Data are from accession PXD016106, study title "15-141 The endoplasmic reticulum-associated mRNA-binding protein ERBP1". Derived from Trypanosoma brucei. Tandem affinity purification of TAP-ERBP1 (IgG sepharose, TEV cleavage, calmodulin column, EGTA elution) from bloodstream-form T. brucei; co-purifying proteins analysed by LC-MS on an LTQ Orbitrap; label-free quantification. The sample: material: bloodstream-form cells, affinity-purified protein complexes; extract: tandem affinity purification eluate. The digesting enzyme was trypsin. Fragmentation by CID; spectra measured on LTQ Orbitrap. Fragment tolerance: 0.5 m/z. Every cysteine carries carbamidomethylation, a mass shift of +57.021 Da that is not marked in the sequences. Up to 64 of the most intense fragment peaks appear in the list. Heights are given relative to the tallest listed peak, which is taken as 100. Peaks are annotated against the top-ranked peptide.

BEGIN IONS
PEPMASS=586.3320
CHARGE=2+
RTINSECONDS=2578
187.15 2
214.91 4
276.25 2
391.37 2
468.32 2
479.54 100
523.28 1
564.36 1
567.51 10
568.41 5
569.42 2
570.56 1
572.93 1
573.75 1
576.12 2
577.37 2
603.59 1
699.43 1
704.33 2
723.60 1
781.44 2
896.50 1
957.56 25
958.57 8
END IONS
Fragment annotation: 187.15 (a2), 276.25 (y2), 468.32 (b5), 479.54 (y9++), 704.33 (y6), 896.50 (b9), 957.56 (y9), 958.57 (y9 iso1)
Best hit: TLPGVTVLDEK
How sure: high, 99%
Elemental formula: C52H90N12O18
Calculated mass: 1170.6496 Da
Precursor error: -0.1 ppm
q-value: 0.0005